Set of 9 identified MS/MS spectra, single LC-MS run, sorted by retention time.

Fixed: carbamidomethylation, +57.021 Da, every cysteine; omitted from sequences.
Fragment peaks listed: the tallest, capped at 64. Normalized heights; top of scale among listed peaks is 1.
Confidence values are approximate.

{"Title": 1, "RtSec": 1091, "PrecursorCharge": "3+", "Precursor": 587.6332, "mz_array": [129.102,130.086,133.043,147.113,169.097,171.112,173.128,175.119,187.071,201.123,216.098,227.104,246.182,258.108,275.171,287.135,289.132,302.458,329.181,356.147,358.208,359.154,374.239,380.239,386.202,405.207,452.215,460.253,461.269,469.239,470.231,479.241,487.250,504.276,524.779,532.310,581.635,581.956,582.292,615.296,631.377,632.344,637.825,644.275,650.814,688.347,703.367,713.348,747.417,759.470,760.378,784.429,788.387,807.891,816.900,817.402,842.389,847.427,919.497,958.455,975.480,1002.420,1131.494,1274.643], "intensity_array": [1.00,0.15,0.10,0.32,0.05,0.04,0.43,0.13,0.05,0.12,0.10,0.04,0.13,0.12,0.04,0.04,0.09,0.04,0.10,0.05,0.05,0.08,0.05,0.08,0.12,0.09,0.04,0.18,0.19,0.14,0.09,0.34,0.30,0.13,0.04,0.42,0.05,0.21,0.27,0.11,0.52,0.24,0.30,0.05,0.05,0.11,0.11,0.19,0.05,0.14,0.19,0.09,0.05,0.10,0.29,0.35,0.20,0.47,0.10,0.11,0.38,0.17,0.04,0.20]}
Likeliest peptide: KGEATPEECKVASQVK
Posterior probability: 99%
Modifications: only the fixed ones | Backbone bonds with an ion: 13 of 15 | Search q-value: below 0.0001 | Protein's organism: Nasonia vitripennis | Stretches of unproven order: E3-A4, P6-E7
Identified fragments:
y1-H2O	129.10
y6	631.38
y5	532.31
y15^2+i	817.40
y1	147.11
b5	487.25
y11^2	637.83
y15^2	816.90
parent-NH3^3+i	582.29
parent-NH3^3	581.96
b8	842.39
y11	1274.64
y4	461.27
b7	713.35
y8^2	460.25
b9	1002.42
y1-NH3	130.09
b5-H2O	469.24
y7	759.47
y2	246.18
b4	386.20
int GEA	258.11
b11^2	615.30
y12^2	688.35
immonium C(cam)	133.04
y8	919.50
int SQ	216.10
b15^2	807.89
b5-NH3	470.23
int CK	289.13
y7^2	380.24
int GEAT	359.15
b12^2	650.81
int GE	187.07
int PEECK	644.28
parent-H2O^3	581.64
y14^2	788.39
y3	374.24
int PEE	356.15
b2-NH3	169.10
a4	358.21
y9^2	524.78
int PE	227.10
int ASQ	287.14
int VA	171.11

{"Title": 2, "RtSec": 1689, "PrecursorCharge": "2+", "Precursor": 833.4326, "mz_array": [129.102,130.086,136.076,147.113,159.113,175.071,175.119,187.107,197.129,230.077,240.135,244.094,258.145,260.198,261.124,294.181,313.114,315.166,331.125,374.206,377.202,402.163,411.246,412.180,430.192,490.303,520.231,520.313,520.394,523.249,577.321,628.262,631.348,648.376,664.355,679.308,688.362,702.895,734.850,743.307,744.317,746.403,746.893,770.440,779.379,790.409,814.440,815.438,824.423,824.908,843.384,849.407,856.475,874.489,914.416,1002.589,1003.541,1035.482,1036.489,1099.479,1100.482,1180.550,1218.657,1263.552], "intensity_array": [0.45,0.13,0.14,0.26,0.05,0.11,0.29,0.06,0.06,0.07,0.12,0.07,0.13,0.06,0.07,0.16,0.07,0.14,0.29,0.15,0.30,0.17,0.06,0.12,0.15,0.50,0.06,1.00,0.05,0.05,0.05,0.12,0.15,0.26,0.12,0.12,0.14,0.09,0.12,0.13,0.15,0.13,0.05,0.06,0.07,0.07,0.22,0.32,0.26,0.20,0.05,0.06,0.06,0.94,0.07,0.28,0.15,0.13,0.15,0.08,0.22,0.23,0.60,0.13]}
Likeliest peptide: SSSSVSEKPISSITEK
Posterior probability: 99%
Modifications: none | Backbone bonds with an ion: 9 of 15 | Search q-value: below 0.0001 | Stretches of unproven order: S4-V5, S6-E7, P9-I10, S12-I13, T14-E15
Identified fragments:
y8	874.49
y11	1218.66
y1-H2O	129.10
y3	377.20
b4-H2O	331.13
y9	1002.59
y1	147.11
parent-H2O^2	824.42
parent-NH3^2	824.91
b5-H2O	430.19
y2-H2O	258.15
y1-NH3	130.09
y14^2	746.40
y6	664.36
b2	175.07
y13^2	702.90
b3-H2O	244.09
y8-H2O	856.48
y5	577.32

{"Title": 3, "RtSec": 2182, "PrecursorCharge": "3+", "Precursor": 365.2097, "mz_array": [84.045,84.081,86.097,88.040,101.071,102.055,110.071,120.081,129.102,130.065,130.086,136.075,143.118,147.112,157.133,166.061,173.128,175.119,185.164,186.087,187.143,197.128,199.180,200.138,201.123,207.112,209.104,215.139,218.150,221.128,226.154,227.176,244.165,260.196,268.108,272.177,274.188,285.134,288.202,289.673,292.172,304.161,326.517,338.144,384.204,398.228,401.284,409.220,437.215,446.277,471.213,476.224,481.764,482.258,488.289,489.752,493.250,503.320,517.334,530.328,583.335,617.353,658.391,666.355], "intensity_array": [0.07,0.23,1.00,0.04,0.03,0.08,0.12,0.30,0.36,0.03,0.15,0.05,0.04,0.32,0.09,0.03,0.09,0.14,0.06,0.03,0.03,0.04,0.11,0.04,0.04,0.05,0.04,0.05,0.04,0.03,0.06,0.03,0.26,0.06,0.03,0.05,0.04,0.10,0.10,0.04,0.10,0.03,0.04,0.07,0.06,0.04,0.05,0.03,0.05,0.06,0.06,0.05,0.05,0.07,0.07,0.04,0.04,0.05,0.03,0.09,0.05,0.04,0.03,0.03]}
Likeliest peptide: IQGHGLPFPK
Posterior probability: 99%
Modifications: none | Backbone bonds with an ion: 6 of 9 | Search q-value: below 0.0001 | Protein's organism: Nasonia vitripennis | Stretches of unproven order: I1-G3, P7-F8
Identified fragments:
immonium L/I	86.10
y1-H2O	129.10
y1	147.11
immonium F	120.08
y2	244.17
immonium K-NH3	84.08
y1-NH3	130.09
immonium H	110.07
y9-NH3^2	482.26
immonium Q-NH3	84.05
y4	488.29
y2-H2O	226.15
b5-NH3	476.22
b5	493.25
y7^2	398.23
y6	658.39
int QG	186.09
immonium Q	101.07
Probably mixed in: AHEVEELLR/3 at m/z 365.86, with y1 175.12, b2 209.10, y2 288.20, b3 338.14, y3 401.28, b4 437.22, y4 530.33

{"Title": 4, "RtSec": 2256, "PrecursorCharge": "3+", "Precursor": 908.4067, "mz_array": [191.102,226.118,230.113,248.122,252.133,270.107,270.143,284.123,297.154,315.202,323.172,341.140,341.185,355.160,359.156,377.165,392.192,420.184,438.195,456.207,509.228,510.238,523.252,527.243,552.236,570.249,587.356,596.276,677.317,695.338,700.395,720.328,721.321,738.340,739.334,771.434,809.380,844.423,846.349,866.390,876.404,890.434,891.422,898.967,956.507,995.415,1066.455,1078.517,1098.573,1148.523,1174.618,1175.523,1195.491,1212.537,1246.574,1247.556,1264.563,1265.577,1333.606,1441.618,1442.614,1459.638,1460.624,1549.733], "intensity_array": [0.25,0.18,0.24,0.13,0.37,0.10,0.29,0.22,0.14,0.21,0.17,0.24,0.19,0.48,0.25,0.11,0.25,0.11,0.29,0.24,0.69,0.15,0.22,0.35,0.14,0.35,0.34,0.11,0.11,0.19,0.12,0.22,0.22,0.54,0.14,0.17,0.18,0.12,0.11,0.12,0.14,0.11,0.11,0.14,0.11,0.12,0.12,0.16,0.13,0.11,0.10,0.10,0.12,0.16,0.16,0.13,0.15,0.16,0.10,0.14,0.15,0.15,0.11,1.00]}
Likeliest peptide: DAPATAPAPQESQPAQNNASNNTAEGTA
Posterior probability: 90%
Modifications: none | Backbone bonds with an ion: 9 of 27 | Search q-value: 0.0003 | Protein's organism: Nasonia vitripennis | Stretches of unproven order: D1-P3, P7-A8, P9-Q13, P14-A24, T27-A28
Identified fragments:
b6-H2O	509.23
b4	355.16
int PAT-H2O	252.13
int PQESQ	570.25
b6	527.24
int PAT	270.14
b5-H2O	438.20
y2	191.10
y4-H2O	359.16
b5	456.21
y3-H2O	230.11
b3	284.12
int PAPQE	523.25
b8	695.34
b13+i	1265.58
b13-H2O	1246.57
b13	1264.56
y15	1459.64
y15-NH3	1442.61
int APQ	297.15
y15-H2O	1441.62
b13-NH3	1247.56
y3	248.12
y4	377.17
b8-H2O	677.32
y9-H2O	846.35
int PAQNNA	596.28

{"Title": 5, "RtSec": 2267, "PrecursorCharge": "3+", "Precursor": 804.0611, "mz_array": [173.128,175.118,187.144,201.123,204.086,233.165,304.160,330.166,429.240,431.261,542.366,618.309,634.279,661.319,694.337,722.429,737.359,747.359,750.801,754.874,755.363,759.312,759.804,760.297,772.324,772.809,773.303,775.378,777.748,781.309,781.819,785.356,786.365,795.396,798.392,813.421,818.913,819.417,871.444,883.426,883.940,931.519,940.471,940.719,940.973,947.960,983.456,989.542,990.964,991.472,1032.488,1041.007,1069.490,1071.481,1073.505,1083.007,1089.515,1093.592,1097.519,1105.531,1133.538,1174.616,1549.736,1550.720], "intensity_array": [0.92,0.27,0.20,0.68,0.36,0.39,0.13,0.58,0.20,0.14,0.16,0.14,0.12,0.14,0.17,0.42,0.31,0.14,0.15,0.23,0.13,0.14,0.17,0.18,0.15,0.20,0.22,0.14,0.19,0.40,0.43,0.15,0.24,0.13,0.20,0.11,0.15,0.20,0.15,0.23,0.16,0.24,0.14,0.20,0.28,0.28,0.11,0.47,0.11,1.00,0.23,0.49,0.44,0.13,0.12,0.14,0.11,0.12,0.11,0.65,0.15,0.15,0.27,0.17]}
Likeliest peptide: SLEVSEEKATQREESFEGQVK
Posterior probability: 90%
Modifications: none | Backbone bonds with an ion: 9 of 20 | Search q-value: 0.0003 | Stretches of unproven order: S1-L2, A9-E17, G18-Q19, V20-K21
Identified fragments:
y17^2	991.47
a2	173.13
b2	201.12
y19^2	1105.53
b3	330.17
y18^2	1041.01
y19^3	737.36
y16^2	947.96
y18-NH3^2	1032.49
y15^2	883.43
y13^2	754.87
parent-NH3^3	798.39
b4	429.24
y14^2+i	819.42
y14^2	818.91
y4	431.26
b19^2	1083.01

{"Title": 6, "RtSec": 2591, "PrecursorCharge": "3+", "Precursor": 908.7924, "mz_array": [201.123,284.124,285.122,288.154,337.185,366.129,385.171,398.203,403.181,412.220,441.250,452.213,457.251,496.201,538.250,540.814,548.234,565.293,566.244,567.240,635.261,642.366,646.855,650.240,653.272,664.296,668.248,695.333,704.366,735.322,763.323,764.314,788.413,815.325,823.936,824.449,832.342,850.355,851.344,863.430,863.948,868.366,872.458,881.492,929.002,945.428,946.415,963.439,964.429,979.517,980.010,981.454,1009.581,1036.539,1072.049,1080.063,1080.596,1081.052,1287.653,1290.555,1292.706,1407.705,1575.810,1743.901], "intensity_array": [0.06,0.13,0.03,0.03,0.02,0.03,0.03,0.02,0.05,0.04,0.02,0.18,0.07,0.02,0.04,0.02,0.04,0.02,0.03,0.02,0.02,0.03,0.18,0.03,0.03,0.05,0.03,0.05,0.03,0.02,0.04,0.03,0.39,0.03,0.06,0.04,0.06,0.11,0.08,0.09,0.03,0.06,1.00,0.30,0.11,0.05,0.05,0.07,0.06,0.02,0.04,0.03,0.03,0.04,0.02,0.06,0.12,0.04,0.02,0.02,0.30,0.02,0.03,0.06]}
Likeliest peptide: SLSDYSNTIPAPADPDAKPAAGKPGGAR
Posterior probability: 99%
Modifications: none | Backbone bonds with an ion: 17 of 27 | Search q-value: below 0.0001 | Stretches of unproven order: S1-L2, P12-A13, P15-D16, P19-A21, G22-K23, P24-R28
Identified fragments:
y19^2	872.46
y17^2	788.41
y14	1292.71
y10	881.49
y14^2	646.86
int PAPAD	452.21
int PAD	284.12
b8-H2O	850.36
y20^2	929.00
b8-NH3	851.34
b9-H2O	963.44
y5	457.25
b9-NH3	964.43
y18^2	823.94
y23^2	1080.06
b8	868.37
y19	1743.90
b2	201.12
b4	403.18
int PDAK	412.22
a5	538.25
y22^2	1036.54
b5-H2O	548.23
y21^2+i	980.01
y17	1575.81
b4-H2O	385.17
y19-NH3^2	863.95
y15^2	704.37
b9	981.45
y11	1009.58
b5	566.24
y7	642.37
b3	288.15
int SDY	366.13
b6	653.27
b6-H2O	635.26
y21^2	979.52
int PADPDA	567.24
int PAPA	337.19
y10^2	441.25
y12^2	540.81
int PADPD	496.20

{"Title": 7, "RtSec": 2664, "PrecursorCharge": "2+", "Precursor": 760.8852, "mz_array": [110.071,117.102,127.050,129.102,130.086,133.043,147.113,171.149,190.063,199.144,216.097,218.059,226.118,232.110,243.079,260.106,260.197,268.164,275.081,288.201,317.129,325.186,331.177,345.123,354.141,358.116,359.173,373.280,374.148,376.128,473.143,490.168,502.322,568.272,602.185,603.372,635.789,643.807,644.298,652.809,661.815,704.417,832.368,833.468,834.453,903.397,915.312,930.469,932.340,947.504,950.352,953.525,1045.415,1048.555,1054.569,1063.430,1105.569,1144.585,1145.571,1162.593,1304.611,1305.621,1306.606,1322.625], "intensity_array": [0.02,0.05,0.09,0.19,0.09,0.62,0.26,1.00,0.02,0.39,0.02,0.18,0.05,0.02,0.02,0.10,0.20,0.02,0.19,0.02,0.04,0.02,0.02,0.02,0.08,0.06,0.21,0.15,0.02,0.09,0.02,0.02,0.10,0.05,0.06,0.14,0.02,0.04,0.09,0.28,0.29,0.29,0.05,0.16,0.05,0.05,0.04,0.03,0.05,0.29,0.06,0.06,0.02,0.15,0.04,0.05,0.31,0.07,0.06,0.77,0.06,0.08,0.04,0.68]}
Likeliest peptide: VVCGGTNETTELLK
Posterior probability: 99%
Modifications: only the fixed ones | Backbone bonds with an ion: 12 of 13 | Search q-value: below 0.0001 | Protein's organism: Nasonia vitripennis | Stretches of unproven order: none
Identified fragments:
a2	171.15
y11	1162.59
y12	1322.63
immonium C(cam)	133.04
b2	199.14
y10	1105.57
y6	704.42
y8	947.50
y12^2	661.82
y12-H2O^2	652.81
y1	147.11
b3	359.17
y2	260.20
y1-H2O	129.10
int CGG	275.08
int CG	218.06
y7	833.47
y9	1048.56
y3	373.28
y5	603.37
y4	502.32
int VC	260.11
y1-NH3	130.09
int CGGT	376.13
y12-H2O+i	1305.62
y11-H2O	1144.59
y12-H2O	1304.61
y11-NH3	1145.57
int VCG	317.13
y8-NH3	930.47
int TN	216.10
int VCGG	374.15
int CG-CO	190.06
a3	331.18
int VC-CO	232.11

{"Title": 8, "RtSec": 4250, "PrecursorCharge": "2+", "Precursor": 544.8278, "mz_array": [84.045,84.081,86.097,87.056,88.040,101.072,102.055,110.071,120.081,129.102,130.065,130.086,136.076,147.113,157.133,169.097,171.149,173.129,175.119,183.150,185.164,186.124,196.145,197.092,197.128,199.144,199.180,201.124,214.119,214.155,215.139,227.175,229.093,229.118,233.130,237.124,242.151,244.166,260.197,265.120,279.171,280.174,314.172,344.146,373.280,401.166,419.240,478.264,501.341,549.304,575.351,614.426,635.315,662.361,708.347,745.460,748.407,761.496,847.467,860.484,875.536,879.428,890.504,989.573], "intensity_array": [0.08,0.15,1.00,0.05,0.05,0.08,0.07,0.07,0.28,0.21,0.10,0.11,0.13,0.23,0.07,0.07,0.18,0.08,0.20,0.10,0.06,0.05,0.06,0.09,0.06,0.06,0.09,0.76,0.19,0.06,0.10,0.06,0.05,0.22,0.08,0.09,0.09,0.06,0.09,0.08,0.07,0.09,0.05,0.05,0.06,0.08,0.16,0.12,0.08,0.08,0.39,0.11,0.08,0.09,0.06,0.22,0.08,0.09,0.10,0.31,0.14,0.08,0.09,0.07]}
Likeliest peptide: VNNFLQIIK
Posterior probability: 99%
Modifications: none | Backbone bonds with an ion: 8 of 8 | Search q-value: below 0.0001 | Protein's organism: Nasonia vitripennis | Stretches of unproven order: none
Identified fragments:
immonium L/I	86.10
immonium F	120.08
y1	147.11
y1-H2O	129.10
b2	214.12
immonium K-NH3	84.08
y7	875.54
y5	614.43
y1-NH3	130.09
y6	761.50
y2	260.20
b2-NH3	197.09
immonium Q-NH3	84.05
y4	501.34
immonium Q	101.07
y8	989.57
y3	373.28
immonium N	87.06
a2	186.12

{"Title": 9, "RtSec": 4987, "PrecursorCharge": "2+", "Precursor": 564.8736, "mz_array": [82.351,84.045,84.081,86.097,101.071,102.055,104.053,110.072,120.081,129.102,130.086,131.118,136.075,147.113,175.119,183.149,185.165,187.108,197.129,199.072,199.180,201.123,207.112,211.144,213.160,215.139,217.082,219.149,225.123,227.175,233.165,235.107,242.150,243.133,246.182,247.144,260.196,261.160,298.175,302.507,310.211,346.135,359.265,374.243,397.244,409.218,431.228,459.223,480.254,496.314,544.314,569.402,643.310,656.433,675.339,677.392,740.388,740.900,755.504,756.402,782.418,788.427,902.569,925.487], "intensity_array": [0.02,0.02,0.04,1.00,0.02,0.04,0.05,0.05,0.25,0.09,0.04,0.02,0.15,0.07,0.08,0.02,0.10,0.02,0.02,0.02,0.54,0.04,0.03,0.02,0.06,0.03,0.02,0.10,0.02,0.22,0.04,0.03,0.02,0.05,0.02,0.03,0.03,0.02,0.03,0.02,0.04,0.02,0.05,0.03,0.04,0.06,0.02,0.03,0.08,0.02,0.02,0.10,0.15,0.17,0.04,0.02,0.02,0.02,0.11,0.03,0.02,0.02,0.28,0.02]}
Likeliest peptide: LIFVSPLVLK
Posterior probability: 99%
Modifications: none | Backbone bonds with an ion: 7 of 9 | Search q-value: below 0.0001 | Protein's organism: Nasonia vitripennis | Stretches of unproven order: P6-L7
Identified fragments:
immonium L/I	86.10
a2	199.18
y8	902.57
immonium F	120.08
b2	227.18
y6	656.43
y7	755.50
y5	569.40
int LV-CO	185.17
int FV-CO	219.15
y1-H2O	129.10
y1	147.11
int LV	213.16
y3	359.27
immonium K-NH3	84.08
int PLV	310.21
int IF-CO	233.17
int VSPL	397.24
y1-NH3	130.09
b3	374.24
int FV	247.14
int SPL	298.18
y2	260.20
int IF	261.16
int FVSP	431.23
int PL	211.14
int VS	187.11
int PL-CO	183.15

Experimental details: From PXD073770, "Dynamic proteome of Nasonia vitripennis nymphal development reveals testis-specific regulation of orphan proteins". The sample was prepared from Nasonia vitripennis. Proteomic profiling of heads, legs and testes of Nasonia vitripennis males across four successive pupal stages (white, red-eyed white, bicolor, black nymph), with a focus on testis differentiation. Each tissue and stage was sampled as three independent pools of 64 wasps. The peptides come from proteins digested with trypsin. Instrument for these spectra: Q Exactive HF.